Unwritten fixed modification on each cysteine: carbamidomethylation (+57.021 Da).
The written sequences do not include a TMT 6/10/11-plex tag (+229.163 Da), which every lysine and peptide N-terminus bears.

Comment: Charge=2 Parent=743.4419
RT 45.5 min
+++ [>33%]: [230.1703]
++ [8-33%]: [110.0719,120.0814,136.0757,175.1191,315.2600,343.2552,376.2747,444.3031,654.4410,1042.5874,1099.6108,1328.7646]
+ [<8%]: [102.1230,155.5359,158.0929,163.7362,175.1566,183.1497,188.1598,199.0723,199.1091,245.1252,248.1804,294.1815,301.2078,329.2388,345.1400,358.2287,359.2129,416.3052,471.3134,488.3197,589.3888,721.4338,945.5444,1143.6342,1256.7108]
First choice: LTPLSQEIISR (prob. 0.99)
Modified residues: only the fixed ones | Precursor error: -4.9 ppm | Matched intensity: 59% | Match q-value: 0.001 | From protein: Eukaryotic translation initiation factor 2 subunit 3 (eif2s3, F1QGW6) | Location: 28-38 | Species: Danio rerio | Neutral mass: 1484.869 Da | Stretches of unproven order: S5-E7, I8-S10
Peak identities:
175.1191 → y1
488.3197 → y4
945.5444 → y8
1042.5874 → y9
1143.6342 → y10
343.2552 → b1
444.3031 → b2
654.4410 → b4
158.0929 → y1-NH3
245.1252 → y2-NH3
315.2600 → a1
416.3052 → a2
345.1400 → int. SQE
230.1703 → whole tag

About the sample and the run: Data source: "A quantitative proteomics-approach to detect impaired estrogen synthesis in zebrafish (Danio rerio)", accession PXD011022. This sample is of Danio rerio origin. Recorded for this sample: material: testis; time: 21 days exposure. Protease used: trypsin. The measurements were made on Q Exactive.